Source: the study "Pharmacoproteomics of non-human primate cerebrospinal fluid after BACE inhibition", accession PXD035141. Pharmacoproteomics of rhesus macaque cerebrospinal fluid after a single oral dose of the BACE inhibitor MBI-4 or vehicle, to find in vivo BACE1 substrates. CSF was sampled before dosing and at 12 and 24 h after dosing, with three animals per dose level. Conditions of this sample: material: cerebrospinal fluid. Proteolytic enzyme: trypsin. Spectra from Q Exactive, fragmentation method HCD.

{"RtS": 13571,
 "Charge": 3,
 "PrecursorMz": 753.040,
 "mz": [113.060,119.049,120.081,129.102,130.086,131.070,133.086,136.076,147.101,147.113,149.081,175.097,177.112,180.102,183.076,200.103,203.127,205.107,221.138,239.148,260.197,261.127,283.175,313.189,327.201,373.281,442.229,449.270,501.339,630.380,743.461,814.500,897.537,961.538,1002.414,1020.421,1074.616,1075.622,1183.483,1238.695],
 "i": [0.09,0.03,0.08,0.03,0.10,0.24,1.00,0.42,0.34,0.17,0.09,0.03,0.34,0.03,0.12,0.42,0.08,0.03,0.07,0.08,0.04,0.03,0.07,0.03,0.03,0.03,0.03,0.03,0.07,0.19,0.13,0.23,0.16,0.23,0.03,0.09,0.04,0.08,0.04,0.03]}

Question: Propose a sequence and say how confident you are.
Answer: AQLSNDFDEYIM[Oxidation]AIEQIIK
Reliability: 99%

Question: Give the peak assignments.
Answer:
mz,ion
120.081,imm F
129.102,y1-H2O
130.086,y1-NH3
136.076,imm Y
147.113,y1
183.076,b2-NH3
200.103,b2
260.197,y2
261.127,int. IM[Oxidation]
313.189,b3
373.281,y3
442.229,int. AIEQ
501.339,y4
630.380,y5
743.461,y6
814.500,y7
897.537,y8-CH4SO
961.538,y8
1002.414,b9-H2O
1020.421,b9
1074.616,y9
1183.483,b10

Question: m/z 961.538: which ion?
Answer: The peak at m/z 961.538 belongs to y8, i.e. the last 8 residues (MAIEQIIK), charge 1+.

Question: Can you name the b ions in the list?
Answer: b2, b3, b9 and b10.

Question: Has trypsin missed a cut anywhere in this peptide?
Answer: No missed sites.